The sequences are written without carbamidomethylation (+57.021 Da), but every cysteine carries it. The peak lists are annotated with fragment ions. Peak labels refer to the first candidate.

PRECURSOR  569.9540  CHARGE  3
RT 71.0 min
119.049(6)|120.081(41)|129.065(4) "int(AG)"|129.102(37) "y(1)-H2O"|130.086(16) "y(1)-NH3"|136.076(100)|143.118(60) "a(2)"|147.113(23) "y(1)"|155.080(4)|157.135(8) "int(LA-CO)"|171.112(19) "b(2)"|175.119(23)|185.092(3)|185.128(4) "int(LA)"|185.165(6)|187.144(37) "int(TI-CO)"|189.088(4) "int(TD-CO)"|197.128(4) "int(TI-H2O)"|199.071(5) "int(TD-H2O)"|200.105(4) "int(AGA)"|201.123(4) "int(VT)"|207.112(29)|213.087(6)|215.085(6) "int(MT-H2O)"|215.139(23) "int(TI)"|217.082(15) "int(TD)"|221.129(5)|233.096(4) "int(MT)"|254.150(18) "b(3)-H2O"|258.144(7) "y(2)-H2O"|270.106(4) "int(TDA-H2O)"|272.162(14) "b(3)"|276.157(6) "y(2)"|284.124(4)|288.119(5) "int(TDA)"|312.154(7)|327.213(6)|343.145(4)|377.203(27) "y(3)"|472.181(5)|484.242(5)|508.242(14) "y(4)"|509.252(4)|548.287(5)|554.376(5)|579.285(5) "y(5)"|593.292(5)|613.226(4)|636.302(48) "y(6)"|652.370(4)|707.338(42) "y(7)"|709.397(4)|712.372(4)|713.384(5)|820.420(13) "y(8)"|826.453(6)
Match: AVTITDASELAGAMTEK
Match confidence: 99%
PTMs: none
Molecular formula: C71H122N18O28S
Explained intensity: 62%
Bonds covered: 10 of 16
Measured neutral mass: 1706.840 Da
Order not fixed by the main ion series: A1-V2, I4-E9

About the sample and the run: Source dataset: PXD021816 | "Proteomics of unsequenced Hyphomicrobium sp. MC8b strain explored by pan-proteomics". Sample organism: Hyphomicrobium sp. MC8b. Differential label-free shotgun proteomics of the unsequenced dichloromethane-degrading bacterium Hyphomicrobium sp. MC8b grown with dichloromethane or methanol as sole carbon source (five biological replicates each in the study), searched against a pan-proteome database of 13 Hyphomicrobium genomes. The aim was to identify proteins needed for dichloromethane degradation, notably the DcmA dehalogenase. Experimental condition: strain: MC8b; material: cells; medium: mineral minimal medium; time: exponential phase; genome: PRJEB40967. Proteolysis: trypsin. Source instrument: Q Exactive HF.